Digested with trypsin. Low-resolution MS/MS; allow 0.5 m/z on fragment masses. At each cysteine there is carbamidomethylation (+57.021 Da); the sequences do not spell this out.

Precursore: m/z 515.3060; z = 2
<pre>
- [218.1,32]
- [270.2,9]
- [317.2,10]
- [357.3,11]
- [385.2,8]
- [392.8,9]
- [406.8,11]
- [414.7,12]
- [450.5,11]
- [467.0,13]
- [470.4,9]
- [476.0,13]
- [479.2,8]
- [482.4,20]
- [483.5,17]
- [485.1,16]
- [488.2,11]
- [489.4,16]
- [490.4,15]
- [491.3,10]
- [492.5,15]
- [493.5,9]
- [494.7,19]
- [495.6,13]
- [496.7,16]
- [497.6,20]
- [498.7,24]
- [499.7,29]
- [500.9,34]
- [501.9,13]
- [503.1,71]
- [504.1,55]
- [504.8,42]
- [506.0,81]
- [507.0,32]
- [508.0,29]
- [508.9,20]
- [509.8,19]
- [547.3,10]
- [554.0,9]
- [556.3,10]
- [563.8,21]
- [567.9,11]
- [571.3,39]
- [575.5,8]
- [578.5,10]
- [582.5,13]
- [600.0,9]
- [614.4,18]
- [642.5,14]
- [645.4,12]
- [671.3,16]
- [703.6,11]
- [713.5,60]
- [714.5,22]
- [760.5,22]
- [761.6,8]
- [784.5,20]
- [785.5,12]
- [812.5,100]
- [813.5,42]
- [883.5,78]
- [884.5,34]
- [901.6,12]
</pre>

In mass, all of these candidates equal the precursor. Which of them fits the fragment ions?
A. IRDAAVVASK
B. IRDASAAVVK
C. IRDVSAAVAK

Choose C, IRDVSAAVAK. The number of matched b and y ions is 6 for A, 8 for B and 13 for C.

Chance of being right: 0.99
Peak identities: y2 at 218.1 | b2 at 270.2 | y3 at 317.2 | a3 or b7++ at 357.3 | b3 at 385.2 | p-H2O++ at 506.0 | b5 at 571.3 | b6 at 642.5 | y7 at 645.4 | b7 at 713.5 | b7 isotope at 714.5 | y8 at 760.5 | y8 isotope at 761.6 | b8 at 812.5 | b8 isotope at 813.5 | b9 at 883.5 | b9 isotope at 884.5